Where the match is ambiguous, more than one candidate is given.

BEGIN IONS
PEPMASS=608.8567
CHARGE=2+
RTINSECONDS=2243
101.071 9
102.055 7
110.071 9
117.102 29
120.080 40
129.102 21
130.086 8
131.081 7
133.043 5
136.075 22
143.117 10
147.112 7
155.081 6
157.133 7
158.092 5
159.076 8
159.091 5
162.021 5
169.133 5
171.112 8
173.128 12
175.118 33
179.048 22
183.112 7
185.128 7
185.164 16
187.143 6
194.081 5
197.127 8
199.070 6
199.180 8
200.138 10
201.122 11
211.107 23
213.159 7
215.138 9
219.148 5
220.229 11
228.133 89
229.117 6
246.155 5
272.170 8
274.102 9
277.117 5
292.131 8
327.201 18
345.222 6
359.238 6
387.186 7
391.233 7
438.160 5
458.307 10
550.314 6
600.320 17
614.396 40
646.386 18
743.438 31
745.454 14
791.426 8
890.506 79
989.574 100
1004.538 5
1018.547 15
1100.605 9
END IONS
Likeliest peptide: VQVFQ(+0.98)GVVIAR [almost certain]
Calculated monoisotopic mass: 1215.6976 Da; Neutral mass: 1215.699 Da; Residues whose order the peaks leave open: V1-Q2, G6-V7
Matched peaks: 101.071 [imm. Q], 120.080 [imm. F], 157.133 [int. IA-CO], 158.092 [y1-NH3], 175.118 [y1], 185.128 [int. IA], 185.164 [int. VI-CO], 200.138 [a2], 211.107 [b2-NH3], 213.159 [int. VI], 228.133 [b2], 246.155 [y2], 277.117 [int. FQ(+0.98)], 327.201 [b3], 359.238 [y3], 458.307 [y4], 614.396 [y6], 743.438 [y7], 890.506 [y8], 989.574 [y9], 1100.605 [y10-NH3]

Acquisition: Sample conditions: organism: Homo sapiens; material: ancient dental calculus; protein fraction: insoluble (GuHCl). The digesting enzyme was trypsin.